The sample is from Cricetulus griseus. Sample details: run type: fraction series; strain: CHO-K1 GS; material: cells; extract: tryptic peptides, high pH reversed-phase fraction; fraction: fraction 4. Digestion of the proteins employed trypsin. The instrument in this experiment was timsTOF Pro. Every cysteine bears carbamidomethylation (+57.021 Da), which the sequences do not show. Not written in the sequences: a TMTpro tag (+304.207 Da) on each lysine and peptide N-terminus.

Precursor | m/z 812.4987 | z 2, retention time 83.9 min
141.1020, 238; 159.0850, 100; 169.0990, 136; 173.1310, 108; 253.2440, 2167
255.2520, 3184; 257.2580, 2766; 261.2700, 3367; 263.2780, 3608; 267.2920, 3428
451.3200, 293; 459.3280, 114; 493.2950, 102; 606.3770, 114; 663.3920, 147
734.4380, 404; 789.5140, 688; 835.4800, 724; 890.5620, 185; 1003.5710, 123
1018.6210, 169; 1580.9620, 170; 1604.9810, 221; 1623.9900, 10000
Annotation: 451.3200 is y1 +K | 789.5140 is y5 | 890.5620 is y6 +T | 1018.6210 is y8 +GA | 493.2950 is b2 +TS | 606.3770 is b3 +L | 663.3920 is b4 +G | 734.4380 is b5 +A | 835.4800 is b6 +T | 1003.5710 is b8 +PA | 1623.9900 is precursor
Best candidate: TSLGATPAAVK
Estimated confidence: 90%
Chemical formula: C60[13C]14H128N14[15N]4O21
Mass error: -1.5 ppm
Measured neutral mass: 1622.983 Da
Stretches of unproven order: T1-S2, P7-A8, A9-V10